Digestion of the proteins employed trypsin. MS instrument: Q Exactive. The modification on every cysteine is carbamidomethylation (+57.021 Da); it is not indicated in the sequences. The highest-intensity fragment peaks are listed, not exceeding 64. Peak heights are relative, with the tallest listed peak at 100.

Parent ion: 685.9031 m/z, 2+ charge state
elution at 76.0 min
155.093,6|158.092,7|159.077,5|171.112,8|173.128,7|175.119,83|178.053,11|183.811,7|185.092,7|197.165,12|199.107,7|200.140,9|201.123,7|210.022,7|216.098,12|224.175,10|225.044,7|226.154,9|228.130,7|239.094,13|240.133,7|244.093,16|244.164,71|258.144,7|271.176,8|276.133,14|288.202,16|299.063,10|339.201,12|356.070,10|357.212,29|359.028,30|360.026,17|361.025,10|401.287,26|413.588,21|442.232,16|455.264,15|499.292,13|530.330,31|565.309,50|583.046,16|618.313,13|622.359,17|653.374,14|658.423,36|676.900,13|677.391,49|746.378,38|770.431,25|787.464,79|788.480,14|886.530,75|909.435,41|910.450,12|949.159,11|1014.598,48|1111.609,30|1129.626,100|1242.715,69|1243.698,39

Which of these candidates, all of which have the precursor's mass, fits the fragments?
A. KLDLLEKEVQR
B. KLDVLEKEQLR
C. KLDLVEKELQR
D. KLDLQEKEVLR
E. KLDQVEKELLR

E (KLDQVEKELLR). Matched b and y ions per candidate: 6 for A, 7 for B, 6 for C, 7 for D and 12 for E.

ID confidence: almost certain, 99%
Annotated peaks:
m/z 158.092: y1-NH3
m/z 175.119: y1
m/z 216.098: int DQ-CO
m/z 224.175: b2-H2O
m/z 240.133: int EK-H2O
m/z 244.093: int DQ
m/z 258.144: int EK
m/z 271.176: y2-NH3
m/z 288.202: y2
m/z 339.201: b3-H2O
m/z 357.212: b3
m/z 401.287: y3
m/z 499.292: y8-NH3^2+
m/z 530.330: y4
m/z 565.309: y9^2+
m/z 658.423: y5
m/z 676.900: prec-H2O^2+
m/z 677.391: prec-NH3^2+
m/z 770.431: y6-NH3
m/z 787.464: y6
m/z 886.530: y7
m/z 1014.598: y8
m/z 1111.609: y9-H2O
m/z 1129.626: y9
m/z 1242.715: y10